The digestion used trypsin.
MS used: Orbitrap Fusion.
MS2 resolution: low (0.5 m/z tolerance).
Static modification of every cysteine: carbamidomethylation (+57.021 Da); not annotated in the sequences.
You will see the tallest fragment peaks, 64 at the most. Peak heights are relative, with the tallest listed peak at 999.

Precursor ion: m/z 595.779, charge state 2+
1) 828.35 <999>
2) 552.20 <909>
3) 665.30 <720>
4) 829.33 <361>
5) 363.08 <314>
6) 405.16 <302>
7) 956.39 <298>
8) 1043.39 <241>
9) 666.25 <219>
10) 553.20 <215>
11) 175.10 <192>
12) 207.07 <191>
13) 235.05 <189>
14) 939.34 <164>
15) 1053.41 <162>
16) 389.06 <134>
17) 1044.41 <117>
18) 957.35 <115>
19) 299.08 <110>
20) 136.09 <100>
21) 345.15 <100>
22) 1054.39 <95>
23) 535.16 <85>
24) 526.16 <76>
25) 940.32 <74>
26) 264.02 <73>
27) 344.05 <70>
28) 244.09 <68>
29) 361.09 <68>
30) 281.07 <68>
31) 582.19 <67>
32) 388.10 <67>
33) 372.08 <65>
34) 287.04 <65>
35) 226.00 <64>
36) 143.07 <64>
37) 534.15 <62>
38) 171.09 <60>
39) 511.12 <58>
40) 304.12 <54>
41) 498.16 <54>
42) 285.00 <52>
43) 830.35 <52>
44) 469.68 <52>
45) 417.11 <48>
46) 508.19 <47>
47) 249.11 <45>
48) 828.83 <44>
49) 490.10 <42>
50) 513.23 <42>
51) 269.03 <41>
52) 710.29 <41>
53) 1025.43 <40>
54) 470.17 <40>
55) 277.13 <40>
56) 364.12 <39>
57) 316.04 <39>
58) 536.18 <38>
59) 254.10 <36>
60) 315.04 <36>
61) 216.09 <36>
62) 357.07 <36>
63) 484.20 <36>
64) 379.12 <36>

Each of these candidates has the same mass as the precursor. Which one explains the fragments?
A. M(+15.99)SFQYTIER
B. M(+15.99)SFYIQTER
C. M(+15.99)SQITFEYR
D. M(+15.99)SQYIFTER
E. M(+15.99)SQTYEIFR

D

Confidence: confident, 99%
Matched peaks: 175.10 y1 | 304.12 y2 | 405.16 y3 | 552.20 y4 | 665.30 y5 | 828.35 y6 | 956.39 y7 | 1043.39 y8 | 235.05 b2 | 363.08 b3 | 526.16 b4 | 287.04 y2-NH3 | 388.10 y3-NH3 | 534.15 y4-H2O | 535.16 y4-NH3 | 939.34 y7-NH3 | 1025.43 y8-H2O | 345.15 b3-H2O | 508.19 b4-H2O | 207.07 a2 | 498.16 a4 | 136.09 imm. Y | 364.12 b3 M+1 | 536.18 y4-NH3 M+1 | 553.20 y4 M+1 | 666.25 y5 M+1 | 940.32 y7-NH3 M+1 | 957.35 y7 M+1 | 1044.41 y8 M+1